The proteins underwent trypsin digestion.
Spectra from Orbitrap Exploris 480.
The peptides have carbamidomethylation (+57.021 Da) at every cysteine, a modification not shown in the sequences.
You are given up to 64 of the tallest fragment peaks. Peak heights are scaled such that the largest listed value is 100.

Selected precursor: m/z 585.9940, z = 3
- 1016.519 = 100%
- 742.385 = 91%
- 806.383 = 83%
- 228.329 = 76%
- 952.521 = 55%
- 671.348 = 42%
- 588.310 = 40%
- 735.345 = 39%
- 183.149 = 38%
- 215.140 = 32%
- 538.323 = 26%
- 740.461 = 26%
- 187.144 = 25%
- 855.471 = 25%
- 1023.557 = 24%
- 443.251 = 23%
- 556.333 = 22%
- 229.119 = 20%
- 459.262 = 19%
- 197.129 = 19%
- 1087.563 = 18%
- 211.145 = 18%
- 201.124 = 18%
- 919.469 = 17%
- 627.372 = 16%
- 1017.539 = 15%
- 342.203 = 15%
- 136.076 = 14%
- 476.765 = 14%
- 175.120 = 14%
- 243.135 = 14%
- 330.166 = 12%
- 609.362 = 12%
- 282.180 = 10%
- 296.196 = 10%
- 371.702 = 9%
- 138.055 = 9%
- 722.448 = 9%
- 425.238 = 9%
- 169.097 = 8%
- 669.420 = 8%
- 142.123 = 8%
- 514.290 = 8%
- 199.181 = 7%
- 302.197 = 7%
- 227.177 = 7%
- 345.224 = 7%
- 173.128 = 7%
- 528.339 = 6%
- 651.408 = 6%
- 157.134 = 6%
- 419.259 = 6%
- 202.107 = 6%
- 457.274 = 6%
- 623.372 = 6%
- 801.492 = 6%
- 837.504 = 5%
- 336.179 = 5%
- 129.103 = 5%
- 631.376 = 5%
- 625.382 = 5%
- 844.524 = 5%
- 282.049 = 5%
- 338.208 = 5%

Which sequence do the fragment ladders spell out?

In neutral form, the 3+ precursor at m/z 585.9940 has a mass of 1754.960 Da.

y series from the C-terminal end, starting value H2O + H+ (19.018):
y1 175.120: +156.102 = R
y3 345.224: +170.104 = a mass that would fit A + V, or G + L/I
y4 459.262: +114.038 = N
y5 588.310: +129.048 = E
y6 735.345: +147.035 = M(+15.99)
y7 806.383: +71.038 = A
y8 919.469: +113.086 = L/I
y9 1016.519: +97.050 = P
y10 1087.563: +71.044 = A
MH+ exceeds the last y ion by 668.40, corresponding to a gap (residues unknown)

b ions in order from the N-terminus, measured from a proton (1.007):
b2 215.140: +214.133 = a mass that would fit L/I + T
b4 443.251: +228.111 = a mass that would fit D + L/I, or E + V, or M + P
b5 556.333: +113.082 = L/I
b6 669.420: +113.087 = L/I
b7 740.461: +71.041 = A
b8 837.504: +97.043 = P

What the steps support is [gap 214.133][gap 228.111]LLAPLAM[Oxidation]EN[gap 170.104]R; they leave the rest open. I and L are not distinguished.

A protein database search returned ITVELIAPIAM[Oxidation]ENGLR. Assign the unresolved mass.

- IT: calculated 214.132, observed 214.133
- VE: calculated 228.111, observed 228.111
- GL: calculated 170.106, observed 170.104
Calculated mass 1754.960 Da; observed 1754.960 Da.

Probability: 99%
Explained peaks:
  169.097 int AP
  173.128 int TV-CO
  175.120 y1
  183.149 int PI-CO
  187.144 a2
  197.129 b2-H2O
  199.181 int LI-CO
  201.124 int TV
  211.145 int PI
  215.140 b2
  227.177 int LI
  229.119 int VE
  243.135 int EL
  282.180 int IAP
  296.196 b3-H2O
  330.166 int TVE
  342.203 int VEL
  345.224 y3
  425.238 b4-H2O
  443.251 b4
  459.262 y4
  528.339 a5
  538.323 b5-H2O
  556.333 b5
  588.310 y5
  651.408 b6-H2O
  669.420 b6
  671.348 y6-CH4SO
  722.448 b7-H2O
  735.345 y6
  740.461 b7
  742.385 y7-CH4SO
  806.383 y7
  837.504 b8
  855.471 y8-CH4SO
  919.469 y8
  952.521 y9-CH4SO
  1016.519 y9
  1023.557 y10-CH4SO
  1087.563 y10